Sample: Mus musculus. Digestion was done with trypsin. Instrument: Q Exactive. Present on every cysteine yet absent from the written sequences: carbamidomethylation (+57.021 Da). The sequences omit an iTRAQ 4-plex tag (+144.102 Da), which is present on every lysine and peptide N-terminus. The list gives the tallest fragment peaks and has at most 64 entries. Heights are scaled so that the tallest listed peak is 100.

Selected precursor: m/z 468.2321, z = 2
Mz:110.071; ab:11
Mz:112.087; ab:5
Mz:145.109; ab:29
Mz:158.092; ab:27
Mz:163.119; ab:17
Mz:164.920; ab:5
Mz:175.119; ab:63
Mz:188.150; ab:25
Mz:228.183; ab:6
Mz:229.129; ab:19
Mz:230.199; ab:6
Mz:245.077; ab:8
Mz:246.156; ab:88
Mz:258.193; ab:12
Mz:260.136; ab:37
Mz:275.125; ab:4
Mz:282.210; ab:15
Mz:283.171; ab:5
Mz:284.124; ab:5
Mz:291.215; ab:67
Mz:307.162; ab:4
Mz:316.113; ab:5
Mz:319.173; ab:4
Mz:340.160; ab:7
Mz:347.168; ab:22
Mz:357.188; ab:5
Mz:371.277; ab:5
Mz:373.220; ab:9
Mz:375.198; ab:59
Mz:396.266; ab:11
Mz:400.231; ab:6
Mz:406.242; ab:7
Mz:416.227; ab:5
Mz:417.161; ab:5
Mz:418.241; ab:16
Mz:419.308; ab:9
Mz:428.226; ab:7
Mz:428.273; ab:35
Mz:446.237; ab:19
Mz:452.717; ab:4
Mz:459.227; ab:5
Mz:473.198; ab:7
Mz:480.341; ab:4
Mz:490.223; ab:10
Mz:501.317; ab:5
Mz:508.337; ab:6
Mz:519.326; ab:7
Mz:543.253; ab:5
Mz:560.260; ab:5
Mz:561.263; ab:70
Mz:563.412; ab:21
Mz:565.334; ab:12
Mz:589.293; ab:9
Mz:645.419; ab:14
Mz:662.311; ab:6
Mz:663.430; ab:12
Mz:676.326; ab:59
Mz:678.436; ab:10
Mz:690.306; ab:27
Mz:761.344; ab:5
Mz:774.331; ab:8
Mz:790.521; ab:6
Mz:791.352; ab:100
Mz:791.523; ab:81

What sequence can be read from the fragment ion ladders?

Precursor (2+) at m/z 468.2321: neutral mass 934.450 Da.

y ions read from the C-terminal end; the starting point is water plus a proton (19.018):
y1 175.119: +156.101 = R
y2 246.156: +71.037 = A
y3 375.198: +129.042 = E
y4 490.223: +115.025 = D
y5 589.293: +99.070 = V
y6 676.326: +87.033 = S
MH+ minus the last y ion: 259.13 = D with the terminal +144.10

b ions read from the N-terminal end; the starting point is a proton (1.007):
b1 260.136: +259.129 = D with the terminal +144.10
b2 347.168: +87.032 = S
b3 446.237: +99.069 = V
b4 561.263: +115.026 = D
b5 690.306: +129.043 = E
b6 761.344: +71.038 = A
Whole peptide (MH+, less water) minus the last b ion: 156.10 = R

The matched peptide is DSVDEAR, calculated mass 934.448 Da.

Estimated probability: 99%
Fragment annotation: 175.119 is y1, 246.156 is y2, 375.198 is y3, 490.223 is y4, 589.293 is y5, 676.326 is y6, 260.136 is b1, 347.168 is b2, 446.237 is b3, 561.263 is b4, 690.306 is b5, 761.344 is b6, 158.092 is y1-17, 229.129 is y2-17, 357.188 is y3-18, 473.198 is y4-17, 428.226 is b3-18, 543.253 is b4-18, 319.173 is a2, 418.241 is a3, 662.311 is a5, 459.227 is p-18^2+, 245.077 is internal DE, 316.113 is internal DEA, 112.087 is imm. R-17, 145.109 is whole tag